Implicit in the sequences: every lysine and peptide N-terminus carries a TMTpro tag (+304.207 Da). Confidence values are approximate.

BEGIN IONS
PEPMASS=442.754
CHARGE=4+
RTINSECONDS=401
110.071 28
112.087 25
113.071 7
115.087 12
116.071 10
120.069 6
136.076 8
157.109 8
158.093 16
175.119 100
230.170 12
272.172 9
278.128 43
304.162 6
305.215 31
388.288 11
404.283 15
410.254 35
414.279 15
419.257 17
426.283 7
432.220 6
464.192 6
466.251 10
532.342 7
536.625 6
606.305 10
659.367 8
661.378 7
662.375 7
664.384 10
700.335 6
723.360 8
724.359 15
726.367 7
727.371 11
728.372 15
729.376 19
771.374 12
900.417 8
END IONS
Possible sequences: {"NKEAERQER": "confident, 99%"}
Modified residues: only the fixed ones; Molecular formula: C61[13C]14H128N20[15N]4O24; Theoretical neutral mass: 1766.9884 Da; Cleavages seen: 5 of 8; Protein: ATP-dependent DNA/RNA helicase DHX36 (DHX36, Q9H2U1); Taxon: Homo sapiens; Neutral mass: 1766.987 Da; Residues whose order the peaks leave open: E3-R6
Marked peaks:
112.087,imm R-NH3
157.109,y1-H2O
158.093,y1-NH3
175.119,y1
304.162,y2
305.215,intact tag
419.257,b1
426.283,b2++
432.220,y3
700.335,y5-NH3
771.374,y6-NH3
900.417,y7-NH3

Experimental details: The biological source of the sample is Homo sapiens. The sample: strain: LNCaP; material: nuclear lysate. The proteins underwent trypsin digestion. The peptide ions were fragmented by HCD; the mass spectrometer was Orbitrap Exploris 480.